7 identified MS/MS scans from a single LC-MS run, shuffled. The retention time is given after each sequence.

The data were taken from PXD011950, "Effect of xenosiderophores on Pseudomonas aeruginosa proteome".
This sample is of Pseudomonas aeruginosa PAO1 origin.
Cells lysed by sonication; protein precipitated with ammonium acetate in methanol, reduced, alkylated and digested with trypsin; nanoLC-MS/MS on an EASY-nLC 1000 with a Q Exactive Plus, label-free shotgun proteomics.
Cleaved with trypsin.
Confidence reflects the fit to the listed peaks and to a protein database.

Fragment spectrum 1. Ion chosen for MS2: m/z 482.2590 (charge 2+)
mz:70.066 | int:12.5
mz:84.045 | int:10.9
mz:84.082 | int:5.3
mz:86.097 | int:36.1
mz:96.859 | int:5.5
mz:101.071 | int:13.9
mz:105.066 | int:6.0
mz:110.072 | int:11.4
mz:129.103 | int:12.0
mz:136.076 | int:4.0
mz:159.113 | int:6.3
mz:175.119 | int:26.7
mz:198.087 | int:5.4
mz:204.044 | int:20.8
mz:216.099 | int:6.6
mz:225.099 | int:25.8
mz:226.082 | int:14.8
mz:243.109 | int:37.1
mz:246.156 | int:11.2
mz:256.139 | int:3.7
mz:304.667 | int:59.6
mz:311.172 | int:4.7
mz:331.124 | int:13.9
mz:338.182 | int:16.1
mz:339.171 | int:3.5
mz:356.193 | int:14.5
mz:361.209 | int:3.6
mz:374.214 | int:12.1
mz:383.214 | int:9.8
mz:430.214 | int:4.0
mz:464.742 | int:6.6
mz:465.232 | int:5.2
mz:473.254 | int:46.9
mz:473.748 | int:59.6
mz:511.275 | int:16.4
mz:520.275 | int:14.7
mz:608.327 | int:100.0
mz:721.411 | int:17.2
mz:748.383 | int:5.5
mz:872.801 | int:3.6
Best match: QNLPHQAR
Certainty: 0.99
Peaks accounted for:
70.066	Imm-P
84.045	Imm-Q-NH3
86.097	Imm-L/I
101.071	a1
110.072	Imm-H
175.119	y1
225.099	b2-H2O
226.082	b2-NH3
243.109	b2
246.156	y2
256.139	y4 2+
304.667	y5 2+
338.182	b3-H2O
356.193	b3
361.209	y6 2+
374.214	y3
473.254	p-H2O 2+
473.748	p-NH3 2+
511.275	y4
608.327	y5
721.411	y6
RT: 22.8 min

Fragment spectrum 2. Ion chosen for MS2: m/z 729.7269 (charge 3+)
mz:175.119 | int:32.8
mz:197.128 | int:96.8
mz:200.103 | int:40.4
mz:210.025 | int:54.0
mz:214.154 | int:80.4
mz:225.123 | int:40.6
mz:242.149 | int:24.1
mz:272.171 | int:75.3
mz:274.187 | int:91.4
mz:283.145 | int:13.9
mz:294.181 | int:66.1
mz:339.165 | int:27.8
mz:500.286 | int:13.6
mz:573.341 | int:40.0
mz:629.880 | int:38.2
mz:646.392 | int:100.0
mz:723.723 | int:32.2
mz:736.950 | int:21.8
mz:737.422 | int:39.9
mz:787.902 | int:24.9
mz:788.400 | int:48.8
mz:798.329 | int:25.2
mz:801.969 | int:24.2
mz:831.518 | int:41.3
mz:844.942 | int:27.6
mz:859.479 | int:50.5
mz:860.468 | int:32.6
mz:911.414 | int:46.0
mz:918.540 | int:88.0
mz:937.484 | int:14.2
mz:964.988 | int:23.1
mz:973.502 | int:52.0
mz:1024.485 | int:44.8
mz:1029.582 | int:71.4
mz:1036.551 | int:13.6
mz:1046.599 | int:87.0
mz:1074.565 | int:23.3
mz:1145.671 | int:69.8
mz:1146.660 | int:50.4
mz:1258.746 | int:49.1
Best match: QLNDDETLLVQSGKPVGVFK
Certainty: 0.99
Peaks accounted for:
197.128	y3 2+
214.154	a2
225.123	b2-NH3
242.149	b2
294.181	y2
339.165	b3-NH3
500.286	int PVGVF
573.341	y11 2+
629.880	y12 2+
646.392	y6
723.723	p-H2O 3+
736.950	y14 2+
798.329	b7-H2O
911.414	b8-H2O
918.540	y9
1024.485	b9-H2O
1029.582	y10-NH3
1046.599	y10
1145.671	y11
1258.746	y12
RT: 102.1 min

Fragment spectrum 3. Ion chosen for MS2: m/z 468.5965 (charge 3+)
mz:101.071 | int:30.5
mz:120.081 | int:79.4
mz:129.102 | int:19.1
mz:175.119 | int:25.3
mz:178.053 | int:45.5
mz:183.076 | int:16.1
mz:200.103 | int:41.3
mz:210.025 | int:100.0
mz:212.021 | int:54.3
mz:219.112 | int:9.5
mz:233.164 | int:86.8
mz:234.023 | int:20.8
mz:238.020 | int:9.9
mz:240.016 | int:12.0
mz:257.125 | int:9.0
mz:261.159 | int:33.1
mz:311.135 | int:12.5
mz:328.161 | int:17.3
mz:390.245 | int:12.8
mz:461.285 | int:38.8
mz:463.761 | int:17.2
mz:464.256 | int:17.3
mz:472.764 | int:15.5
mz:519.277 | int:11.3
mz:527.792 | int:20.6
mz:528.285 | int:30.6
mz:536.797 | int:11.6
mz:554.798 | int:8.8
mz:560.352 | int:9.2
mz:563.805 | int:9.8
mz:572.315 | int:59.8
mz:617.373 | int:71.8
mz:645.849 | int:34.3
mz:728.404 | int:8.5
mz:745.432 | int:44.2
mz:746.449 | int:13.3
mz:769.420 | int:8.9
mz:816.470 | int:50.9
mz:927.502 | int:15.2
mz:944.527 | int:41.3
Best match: IFAQQAQGVASKR
Certainty: 0.99
Peaks accounted for:
101.071	Imm-Q
120.081	Imm-F
175.119	y1
200.103	int AQ
219.112	int FA
233.164	a2
257.125	int QQ
261.159	b2
328.161	int AQQ
390.245	y3
461.285	y4
463.761	y9-H2O 2+
464.256	y9-NH3 2+
472.764	y9 2+
527.792	y10-H2O 2+
528.285	y10-NH3 2+
536.797	y10 2+
560.352	y5
563.805	y11-NH3 2+
572.315	y11 2+
617.373	y6
645.849	y12 2+
728.404	y7-NH3
745.432	y7
816.470	y8
927.502	y9-NH3
944.527	y9
RT: 52.5 min

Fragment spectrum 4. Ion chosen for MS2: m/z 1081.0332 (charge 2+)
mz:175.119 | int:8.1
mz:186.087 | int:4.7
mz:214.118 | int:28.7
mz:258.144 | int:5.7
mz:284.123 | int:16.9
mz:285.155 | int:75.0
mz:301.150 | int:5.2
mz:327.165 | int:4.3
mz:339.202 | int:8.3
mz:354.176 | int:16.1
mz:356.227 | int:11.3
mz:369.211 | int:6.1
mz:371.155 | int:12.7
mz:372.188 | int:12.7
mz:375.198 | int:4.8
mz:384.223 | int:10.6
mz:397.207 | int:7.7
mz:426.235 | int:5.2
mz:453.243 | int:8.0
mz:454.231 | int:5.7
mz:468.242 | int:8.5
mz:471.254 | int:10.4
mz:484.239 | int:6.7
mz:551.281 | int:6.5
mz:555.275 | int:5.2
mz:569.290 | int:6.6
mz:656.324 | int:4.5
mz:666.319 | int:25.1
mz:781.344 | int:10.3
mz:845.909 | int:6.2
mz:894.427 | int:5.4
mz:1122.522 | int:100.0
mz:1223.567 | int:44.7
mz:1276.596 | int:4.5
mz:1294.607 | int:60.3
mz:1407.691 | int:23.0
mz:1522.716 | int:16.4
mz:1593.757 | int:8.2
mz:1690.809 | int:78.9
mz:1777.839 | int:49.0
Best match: VNAVSPADIATPMLDYQAER
Certainty: 0.99
Peaks accounted for:
175.119	y1
186.087	int NA
214.118	b2
258.144	int AVS
284.123	int PAD
285.155	b3
356.227	a4
371.155	int SPAD
372.188	int NAVS
375.198	y3
384.223	b4
397.207	int PADI
453.243	b5-H2O
454.231	b5-NH3
468.242	int PADIA
471.254	b5
551.281	b6-NH3
569.290	int PADIAT
666.319	y5
781.344	y6
845.909	y15 2+
894.427	y7
1122.522	y9
1223.567	y10
1276.596	y11-H2O
1294.607	y11
1407.691	y12
1522.716	y13
1593.757	y14
1690.809	y15
1777.839	y16
RT: 113.8 min

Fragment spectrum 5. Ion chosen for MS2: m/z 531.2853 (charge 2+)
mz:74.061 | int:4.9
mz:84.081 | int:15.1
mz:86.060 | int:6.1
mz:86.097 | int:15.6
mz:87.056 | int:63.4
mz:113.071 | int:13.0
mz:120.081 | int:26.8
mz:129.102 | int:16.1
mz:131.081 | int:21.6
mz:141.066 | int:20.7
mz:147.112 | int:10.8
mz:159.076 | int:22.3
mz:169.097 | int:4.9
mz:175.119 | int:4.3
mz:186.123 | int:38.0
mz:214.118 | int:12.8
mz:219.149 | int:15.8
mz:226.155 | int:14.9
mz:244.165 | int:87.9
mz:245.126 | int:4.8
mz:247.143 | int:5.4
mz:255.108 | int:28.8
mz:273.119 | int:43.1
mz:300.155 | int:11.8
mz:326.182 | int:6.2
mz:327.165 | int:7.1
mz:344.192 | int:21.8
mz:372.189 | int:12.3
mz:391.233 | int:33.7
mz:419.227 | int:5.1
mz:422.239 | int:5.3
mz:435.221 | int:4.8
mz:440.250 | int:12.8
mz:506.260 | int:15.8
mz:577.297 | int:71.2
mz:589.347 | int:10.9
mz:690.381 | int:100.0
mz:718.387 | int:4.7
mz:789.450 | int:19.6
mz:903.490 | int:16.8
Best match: GTNVLADFPK
Certainty: 0.99
Peaks accounted for:
74.061	Imm-T
84.081	Imm-K-NH3
86.097	Imm-L/I
87.056	Imm-N
120.081	Imm-F
129.102	y1-H2O
131.081	a2
141.066	b2-H2O
147.112	y1
159.076	b2
186.123	int NV-CO
214.118	int NV
226.155	y2-H2O
244.165	y2
245.126	a3
255.108	b3-H2O
273.119	b3
300.155	int LAD
344.192	a4
372.189	b4
391.233	y3
506.260	y4
577.297	y5
690.381	y6
789.450	y7
903.490	y8
RT: 89.6 min

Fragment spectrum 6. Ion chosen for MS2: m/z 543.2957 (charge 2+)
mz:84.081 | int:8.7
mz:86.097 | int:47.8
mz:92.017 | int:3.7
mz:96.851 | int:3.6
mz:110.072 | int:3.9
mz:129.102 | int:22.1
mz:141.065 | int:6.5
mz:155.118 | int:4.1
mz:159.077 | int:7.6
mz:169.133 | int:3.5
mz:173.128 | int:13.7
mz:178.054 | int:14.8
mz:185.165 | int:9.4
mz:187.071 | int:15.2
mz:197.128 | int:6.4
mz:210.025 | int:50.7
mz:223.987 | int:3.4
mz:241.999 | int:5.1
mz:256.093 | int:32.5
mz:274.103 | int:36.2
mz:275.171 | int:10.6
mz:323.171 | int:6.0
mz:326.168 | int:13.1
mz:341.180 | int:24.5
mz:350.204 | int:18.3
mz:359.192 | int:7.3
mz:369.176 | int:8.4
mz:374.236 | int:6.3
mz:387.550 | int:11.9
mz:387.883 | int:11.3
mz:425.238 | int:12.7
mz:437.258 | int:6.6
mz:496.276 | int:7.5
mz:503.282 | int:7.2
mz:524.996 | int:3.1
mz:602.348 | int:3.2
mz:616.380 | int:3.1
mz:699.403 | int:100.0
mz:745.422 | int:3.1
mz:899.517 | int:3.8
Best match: ADSIPVEVAGK
Certainty: 0.99
Peaks accounted for:
84.081	Imm-K-NH3
86.097	Imm-L/I
129.102	y1-H2O
159.077	a2
169.133	int PV-CO
187.071	b2
197.128	int PV
256.093	b3-H2O
274.103	b3
275.171	y3
326.168	int PVE
350.204	y7 2+
369.176	b4-H2O
374.236	y4
425.238	int PVEV
496.276	int PVEVA
503.282	y5
602.348	y6
699.403	y7
899.517	y9
RT: 63.9 min

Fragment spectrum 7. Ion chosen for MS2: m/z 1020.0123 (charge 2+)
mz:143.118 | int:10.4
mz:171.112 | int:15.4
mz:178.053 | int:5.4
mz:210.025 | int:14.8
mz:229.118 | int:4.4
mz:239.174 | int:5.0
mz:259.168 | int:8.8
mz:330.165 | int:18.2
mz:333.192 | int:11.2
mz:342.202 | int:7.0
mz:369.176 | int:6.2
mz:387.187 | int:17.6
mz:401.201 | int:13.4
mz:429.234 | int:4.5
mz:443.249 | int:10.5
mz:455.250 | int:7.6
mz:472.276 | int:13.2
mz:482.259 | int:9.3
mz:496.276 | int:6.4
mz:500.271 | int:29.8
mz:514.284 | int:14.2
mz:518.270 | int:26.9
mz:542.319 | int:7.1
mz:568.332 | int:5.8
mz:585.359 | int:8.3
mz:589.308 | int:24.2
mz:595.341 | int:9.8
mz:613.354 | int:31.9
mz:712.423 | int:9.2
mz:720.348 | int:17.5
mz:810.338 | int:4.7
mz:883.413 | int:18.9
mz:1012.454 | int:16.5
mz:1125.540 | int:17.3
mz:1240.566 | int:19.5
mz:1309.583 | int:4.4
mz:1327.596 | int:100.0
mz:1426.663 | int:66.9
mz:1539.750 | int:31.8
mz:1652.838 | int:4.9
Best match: AVTDLLVSDLEYMAGQWK
Certainty: 0.99
Peaks accounted for:
143.118	a2
171.112	b2
229.118	int DL
330.165	int TDL
333.192	y2
342.202	int DLL
369.176	b4-H2O
387.187	b4
429.234	int VTDL
443.249	int TDLL
472.276	a5
482.259	b5-H2O
500.271	b5
518.270	y4
585.359	a6
589.308	y5
595.341	b6-H2O
613.354	b6
712.423	b7
720.348	y6
883.413	y7
1012.454	y8
1125.540	y9
1240.566	y10
1309.583	y11-H2O
1327.596	y11
1426.663	y12
1539.750	y13
1652.838	y14
RT: 131.5 min